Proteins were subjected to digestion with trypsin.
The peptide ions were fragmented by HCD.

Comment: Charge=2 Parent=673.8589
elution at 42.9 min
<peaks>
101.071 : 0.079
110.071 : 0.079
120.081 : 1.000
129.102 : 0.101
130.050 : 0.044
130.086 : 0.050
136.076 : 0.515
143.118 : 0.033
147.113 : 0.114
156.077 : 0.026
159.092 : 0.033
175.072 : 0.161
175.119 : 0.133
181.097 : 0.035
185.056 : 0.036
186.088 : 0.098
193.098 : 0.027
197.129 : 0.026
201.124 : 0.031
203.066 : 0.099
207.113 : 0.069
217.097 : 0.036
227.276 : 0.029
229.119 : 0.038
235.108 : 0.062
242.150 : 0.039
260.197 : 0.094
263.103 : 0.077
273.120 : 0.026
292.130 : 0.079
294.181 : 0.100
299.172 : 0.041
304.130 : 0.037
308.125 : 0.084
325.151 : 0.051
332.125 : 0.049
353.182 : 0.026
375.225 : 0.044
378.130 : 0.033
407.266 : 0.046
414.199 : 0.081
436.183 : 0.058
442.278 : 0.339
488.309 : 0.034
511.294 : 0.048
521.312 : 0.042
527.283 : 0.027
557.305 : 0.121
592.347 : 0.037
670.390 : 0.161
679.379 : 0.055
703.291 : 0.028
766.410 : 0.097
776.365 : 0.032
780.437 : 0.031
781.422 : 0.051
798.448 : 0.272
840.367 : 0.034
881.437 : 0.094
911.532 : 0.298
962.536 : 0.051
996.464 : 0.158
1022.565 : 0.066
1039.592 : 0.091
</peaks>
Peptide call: SGYQLQLDGPLR [firm]
Formula: C59H95N17O19 | Theoretical neutral mass: 1345.6990 Da | Explained intensity: 40% | Bonds covered: 7 of 11 | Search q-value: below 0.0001 | Neutral mass: 1345.703 Da
What each peak is:
175.119  y1
442.278  y4
557.305  y5
670.390  y6
798.448  y7
911.532  y8
1039.592  y9
308.125  b3
436.183  b4
780.437  y7-H2O
781.422  y7-NH3
1022.565  y9-NH3
511.294  y9-H2O(2+)
414.199  internal QLDG
101.071  Imm-Q
136.076  Imm-Y